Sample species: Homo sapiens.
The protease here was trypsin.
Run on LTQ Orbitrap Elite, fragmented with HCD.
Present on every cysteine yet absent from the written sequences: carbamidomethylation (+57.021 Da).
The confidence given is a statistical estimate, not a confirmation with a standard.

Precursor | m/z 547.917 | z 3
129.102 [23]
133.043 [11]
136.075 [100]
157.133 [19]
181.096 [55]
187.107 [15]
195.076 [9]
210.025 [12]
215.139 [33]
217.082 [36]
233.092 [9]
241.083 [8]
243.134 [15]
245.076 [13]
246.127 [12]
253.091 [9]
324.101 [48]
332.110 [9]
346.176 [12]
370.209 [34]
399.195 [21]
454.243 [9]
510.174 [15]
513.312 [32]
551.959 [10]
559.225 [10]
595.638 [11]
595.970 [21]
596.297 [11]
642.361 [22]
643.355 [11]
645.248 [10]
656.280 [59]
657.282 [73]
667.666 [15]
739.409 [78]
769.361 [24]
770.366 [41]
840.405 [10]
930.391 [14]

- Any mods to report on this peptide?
  No, none to report.

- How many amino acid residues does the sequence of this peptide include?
  Its length is 15 residues.

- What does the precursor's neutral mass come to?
  1640.729 Da, from (m/z − 1.00728) × 3.

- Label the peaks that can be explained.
  187.107 y2 +PA, 513.312 y5 +ARV, 642.361 y6 +E, 739.409 y7 +P, 370.209 y7++, 245.076 b2 +DE, 332.110 b3 +S, 645.248 b6 +ANQ, 217.082 a2, 454.243 int. PEAR

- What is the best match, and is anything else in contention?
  {"DESANQEEPEARVPA": 0.99}

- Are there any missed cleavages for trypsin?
  It contains 1, located after R12.

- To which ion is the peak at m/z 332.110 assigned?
  The peak at m/z 332.110 is b3: the first 3 residues (DES), charge 1+.